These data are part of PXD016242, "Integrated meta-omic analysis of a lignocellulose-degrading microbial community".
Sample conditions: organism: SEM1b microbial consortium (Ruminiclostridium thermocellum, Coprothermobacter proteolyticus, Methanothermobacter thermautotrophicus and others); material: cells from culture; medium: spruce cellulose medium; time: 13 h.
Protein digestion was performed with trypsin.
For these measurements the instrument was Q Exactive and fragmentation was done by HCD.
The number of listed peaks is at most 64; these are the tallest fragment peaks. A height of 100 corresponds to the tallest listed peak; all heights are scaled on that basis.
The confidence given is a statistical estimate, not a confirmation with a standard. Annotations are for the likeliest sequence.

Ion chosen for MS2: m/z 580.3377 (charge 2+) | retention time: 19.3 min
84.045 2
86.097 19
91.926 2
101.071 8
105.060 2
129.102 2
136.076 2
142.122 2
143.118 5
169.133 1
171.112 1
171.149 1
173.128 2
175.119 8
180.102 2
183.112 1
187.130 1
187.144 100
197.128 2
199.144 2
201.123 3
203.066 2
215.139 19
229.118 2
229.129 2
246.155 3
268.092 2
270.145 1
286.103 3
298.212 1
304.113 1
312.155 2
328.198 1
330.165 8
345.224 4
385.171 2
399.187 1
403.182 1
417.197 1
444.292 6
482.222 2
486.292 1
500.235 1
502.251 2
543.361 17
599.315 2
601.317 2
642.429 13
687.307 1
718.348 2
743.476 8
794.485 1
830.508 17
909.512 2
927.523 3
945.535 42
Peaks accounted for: a2 187.14 | y9 945.54 | b2 215.14 | imm(L/I) 86.10 | y8 830.51 | y5 543.36 | y6 642.43 | y7 743.48 | y1 175.12 | b3 330.17 | y4 444.29 | internal VA-CO 143.12 | y3 345.22 | y9-H2O 927.52 | y2 246.16 | internal TV 201.12 | internal DST-H2O 286.10 | y2-NH3 229.13 | internal LD 229.12 | internal VV 199.14 | b3-H2O 312.16 | internal DS 203.07 | b2-H2O 197.13 | internal TV-CO 173.13 | internal VVV 298.21 | b4-H2O 399.19 | internal DST 304.11 | internal VA 171.11 | y3-NH3 328.20 | b5-H2O 500.24 | internal VV-CO 171.15 | internal DSTV 403.18 | internal TV-H2O 183.11 | b4 417.20
Best match: TLDSTVVVVAR (0.99)
Chemical formula: C50H90N14O17 | Precursor error: +0.0 ppm | Matched intensity: 87% | Protein match: L-threonine 3-dehydrogenase Tdh (tdh, L7VMY8)